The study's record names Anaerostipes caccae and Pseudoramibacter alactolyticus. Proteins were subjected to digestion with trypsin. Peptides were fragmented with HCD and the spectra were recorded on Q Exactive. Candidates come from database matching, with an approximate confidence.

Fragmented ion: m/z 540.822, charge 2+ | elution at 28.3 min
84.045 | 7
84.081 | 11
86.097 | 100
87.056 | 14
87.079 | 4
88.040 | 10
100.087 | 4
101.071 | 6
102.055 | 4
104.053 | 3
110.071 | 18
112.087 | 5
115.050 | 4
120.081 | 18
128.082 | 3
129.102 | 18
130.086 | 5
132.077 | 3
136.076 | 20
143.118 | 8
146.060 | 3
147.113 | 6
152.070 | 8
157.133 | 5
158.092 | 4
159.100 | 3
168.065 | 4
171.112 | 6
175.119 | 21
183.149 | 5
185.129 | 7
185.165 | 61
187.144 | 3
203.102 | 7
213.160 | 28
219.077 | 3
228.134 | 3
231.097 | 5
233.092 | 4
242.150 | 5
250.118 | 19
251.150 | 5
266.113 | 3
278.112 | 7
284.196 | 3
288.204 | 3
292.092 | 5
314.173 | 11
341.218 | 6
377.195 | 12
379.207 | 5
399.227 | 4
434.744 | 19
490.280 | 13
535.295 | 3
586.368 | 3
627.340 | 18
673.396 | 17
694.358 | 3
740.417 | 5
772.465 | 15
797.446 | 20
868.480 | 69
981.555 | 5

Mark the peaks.
| m/z | ion |
|---|---|
| 175.119 | y1+ |
| 377.195 | y3+ |
| 490.280 | y4+ |
| 627.340 | y5+ |
| 314.173 | y5++ |
| 740.417 | y6+ |
| 797.446 | y7+ |
| 399.227 | y7++ |
| 868.480 | y8+ |
| 434.744 | y8++ |
| 981.555 | y9+ |
| 213.160 | b2+ |
| 284.196 | b3+ |
| 341.218 | b4+ |
| 158.092 | y1-NH3+ |
| 185.165 | a2+ |
| 143.118 | int. GL-CO |
| 157.133 | int. IA-CO |
| 171.112 | int. GL |
| 185.129 | int. IA |
| 242.150 | int. IAG |
| 251.150 | int. LH |
| 379.207 | int. AGLH |
| 86.097 | imm L/I |
| 104.053 | imm M |
| 110.071 | imm H |
| 112.087 | imm R-NH3 |

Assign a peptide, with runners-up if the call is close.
{"VIAGLHIAMR": "99%"}

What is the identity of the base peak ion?
The signal at m/z 86.097 corresponds to imm L/I, namely the immonium ion of leucine or isoleucine.

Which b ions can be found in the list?
b2, b3 and b4.

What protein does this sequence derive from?
Ion-translocating oxidoreductase complex subunit C (rnfC, E6MFT2, Pseudoramibacter alactolyticus), residues 148 to 157.

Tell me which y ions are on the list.
y1, y3, y4, y5, y6, y7, y8 and y9.